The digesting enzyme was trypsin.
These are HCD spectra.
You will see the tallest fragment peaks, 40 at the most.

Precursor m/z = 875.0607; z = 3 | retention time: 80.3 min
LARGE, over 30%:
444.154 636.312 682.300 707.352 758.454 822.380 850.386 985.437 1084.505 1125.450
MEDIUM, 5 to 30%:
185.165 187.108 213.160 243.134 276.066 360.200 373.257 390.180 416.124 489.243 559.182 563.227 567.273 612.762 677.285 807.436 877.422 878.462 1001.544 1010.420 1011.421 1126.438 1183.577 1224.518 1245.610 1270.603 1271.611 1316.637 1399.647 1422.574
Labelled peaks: 985.437 [y8]; 682.300 [b6]; 1084.505 [y9]; 707.352 [y6]; 1125.450 [b10]; 822.380 [y7]; 850.386 [b8]; 444.154 [internal DPAC(+57.02)]; 636.312 [y5]; 276.066 [internal C(+57.02)D]; 567.273 [b5]; 360.200 [y3]; 1271.611 [y11 M+1]; 1399.647 [y12]; 1422.574 [b13-H2O]; 489.243 [y4]; 612.762 [b11++]; 1270.603 [y11]; 1224.518 [b11]; 390.180 [b7++]; 563.227 [b10++]; 1183.577 [y10]; 187.108 [internal SV]; 1011.421 [b9 M+1]; 677.285 [b12++]; 1010.420 [b9]
Assignment: HVGC(+57.02)IDPAC(+57.02)DVESVVYDAFENAR, secure, 99%
Chemical formula: C111H167N31O39S2
Calculated mass: 2622.1479 Da
Matched intensity: 78%
Cleavages seen: 16 of 22
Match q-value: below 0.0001
Order taken from the database: H1-I5, N21-R23